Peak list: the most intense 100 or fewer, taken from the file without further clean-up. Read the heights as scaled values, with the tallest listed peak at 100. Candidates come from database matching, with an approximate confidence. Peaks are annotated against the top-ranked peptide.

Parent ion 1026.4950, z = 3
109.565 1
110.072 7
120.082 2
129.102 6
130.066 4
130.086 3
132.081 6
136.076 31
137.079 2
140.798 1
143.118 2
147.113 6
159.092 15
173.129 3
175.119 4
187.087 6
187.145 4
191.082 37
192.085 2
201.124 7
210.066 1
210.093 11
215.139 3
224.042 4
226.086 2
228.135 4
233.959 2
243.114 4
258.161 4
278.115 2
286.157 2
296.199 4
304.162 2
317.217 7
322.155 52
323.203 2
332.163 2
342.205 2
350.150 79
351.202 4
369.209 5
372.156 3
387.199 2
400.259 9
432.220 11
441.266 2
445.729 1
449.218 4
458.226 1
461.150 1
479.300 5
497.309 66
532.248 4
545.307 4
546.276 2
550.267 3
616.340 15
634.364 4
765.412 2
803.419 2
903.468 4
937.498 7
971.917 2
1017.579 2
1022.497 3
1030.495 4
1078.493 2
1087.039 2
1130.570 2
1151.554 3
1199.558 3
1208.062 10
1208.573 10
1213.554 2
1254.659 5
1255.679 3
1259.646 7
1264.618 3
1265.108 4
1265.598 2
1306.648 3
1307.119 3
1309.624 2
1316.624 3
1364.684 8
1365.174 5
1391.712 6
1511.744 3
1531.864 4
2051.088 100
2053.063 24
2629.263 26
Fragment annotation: y1 +K 147.11, y4 +PGV 400.26, y5 +P 497.31, y6 +H 634.36, y7 +M 765.41, y9 +TA 937.50, y12 +GFI 1254.66, y13 +H 1391.71, y18++ 1022.50, y21++ +NEQ 1208.06, y22++ +L 1264.62, y23 +T 2629.26, y24++ +V 1364.68, b2 +YW 350.15, b3 +V 449.22, b4 +T 550.27, y1-H2O 129.10, y1-NH3 130.09, y21-NH3++ 1199.56, y23-NH3++ 1306.65, b4-H2O 532.25, b20-H2O++ 1213.55, a2 322.16, internal-VT-CO 173.13, internal-TL-CO 187.15, internal-VT 201.12, internal-TL 215.14, internal-LN 228.14, internal-WV-CO 258.16, internal-NY 278.12, internal-WV 286.16, internal-PPGV 351.20, internal-TLNE 458.23, imm. H 110.07, imm. F 120.08, imm. Y 136.08, imm. W 159.09, imm. Y M+1 137.08, y21++ M+1 1208.57, y24++ M+1 1365.17
Peptide: YWVTLNEQNYNFNHGFITAMHPPGVK [low]; YWVTLNEQNYNFNHGFLTAMHPPGVK [low]
I/L variants: identical fragment masses.
Precursor neutral mass: 3076.463 Da

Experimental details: The biological material was derived from Bacillus subtilis subsp. subtilis str. 168. Recorded for this sample: strain: 168. The peptides result from digestion with trypsin. Instrument | Q Exactive.